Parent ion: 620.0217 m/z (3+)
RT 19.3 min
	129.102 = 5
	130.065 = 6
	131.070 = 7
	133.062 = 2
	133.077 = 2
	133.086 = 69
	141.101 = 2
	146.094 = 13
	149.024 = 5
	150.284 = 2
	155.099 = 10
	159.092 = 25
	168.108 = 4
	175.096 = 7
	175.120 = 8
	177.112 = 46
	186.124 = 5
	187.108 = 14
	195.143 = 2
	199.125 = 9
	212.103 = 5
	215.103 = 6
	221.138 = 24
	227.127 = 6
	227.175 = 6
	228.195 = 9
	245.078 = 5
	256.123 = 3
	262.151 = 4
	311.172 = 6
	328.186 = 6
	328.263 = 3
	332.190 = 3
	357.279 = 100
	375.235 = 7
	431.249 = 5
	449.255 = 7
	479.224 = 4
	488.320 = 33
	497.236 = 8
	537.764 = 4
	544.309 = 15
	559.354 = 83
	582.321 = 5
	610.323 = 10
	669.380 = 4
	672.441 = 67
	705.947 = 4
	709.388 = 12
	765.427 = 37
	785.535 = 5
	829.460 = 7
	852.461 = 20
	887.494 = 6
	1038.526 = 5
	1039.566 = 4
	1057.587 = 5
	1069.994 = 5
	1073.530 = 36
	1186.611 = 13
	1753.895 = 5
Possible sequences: {"K(cam)LISC(cam)GIDELLALISR": "55%", "(cam)-KLISC(cam)GIDELLALISR": "20%", "something unlisted": "25%"}
The fragments leave the site open.
Precursor neutral mass: 1857.043 Da
Ions assigned, taking the likeliest candidate: 141.10 (b2-18(2+)), 175.12 (y1), 262.15 (y2), 375.24 (y3), 488.32 (y4), 559.35 (y5), 672.44 (y6), 829.46 (b7), 1073.53 (b9), 1186.61 (b10)

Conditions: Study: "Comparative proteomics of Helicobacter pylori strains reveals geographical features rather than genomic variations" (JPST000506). Conditions of this sample: organism: Helicobacter pylori. Proteolysis was carried out with trypsin.